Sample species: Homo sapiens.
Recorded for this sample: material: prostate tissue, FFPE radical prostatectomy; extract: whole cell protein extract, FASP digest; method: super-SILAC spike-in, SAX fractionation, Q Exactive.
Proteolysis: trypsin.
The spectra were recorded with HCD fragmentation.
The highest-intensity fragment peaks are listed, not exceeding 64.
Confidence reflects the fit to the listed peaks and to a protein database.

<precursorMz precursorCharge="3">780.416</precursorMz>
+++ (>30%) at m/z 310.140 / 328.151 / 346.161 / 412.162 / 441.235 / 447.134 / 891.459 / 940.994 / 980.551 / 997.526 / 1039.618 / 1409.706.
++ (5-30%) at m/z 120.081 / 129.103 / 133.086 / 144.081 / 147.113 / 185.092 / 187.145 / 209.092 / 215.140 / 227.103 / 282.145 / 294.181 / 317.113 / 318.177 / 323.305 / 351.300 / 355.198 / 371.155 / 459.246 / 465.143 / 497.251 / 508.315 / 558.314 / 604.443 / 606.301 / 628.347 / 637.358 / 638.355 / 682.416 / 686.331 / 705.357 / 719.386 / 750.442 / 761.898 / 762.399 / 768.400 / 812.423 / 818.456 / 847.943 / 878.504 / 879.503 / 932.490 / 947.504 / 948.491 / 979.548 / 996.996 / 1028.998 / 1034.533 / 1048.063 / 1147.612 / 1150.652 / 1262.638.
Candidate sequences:
* (+42.01)-TTTLVSATIFDLSEVLC(+57.02)KGNK (prob. 0.99)
Mods: acetylation on the N-terminus and carbamidomethylation on C17
Elemental formula: C102H171N25O35S
Theoretical neutral mass: 2338.2090 Da
Cleavages seen: 17 of 20
Species: Homo sapiens
Neutral mass: 2338.226 Da
Annotated peaks:
imm(F) 120.081
y(1)-H2O 129.103
y(1) 147.113
internal TL-CO 187.145
internal TL 215.140
b(2)-H2O 227.103
y(3) 318.177
b(3)-H2O 328.151
b(3) 346.161
b(4)-H2O 441.235
b(4) 459.246
b(5) 558.314
y(5) 606.301
y(12)++ 705.357
y(6) 719.386
y(13)++ 761.898
y(13)++ M+1 762.399
y(14)++ 812.423
y(7) 818.456
y(15)++ 847.943
y(16)++ 891.459
y(17)-NH3++ 932.490
y(17)++ 940.994
y(8) 947.504
y(18)++ 997.526
y(9) 1034.533
y(19)++ 1048.063
y(10) 1147.612
y(11) 1262.638
y(12) 1409.706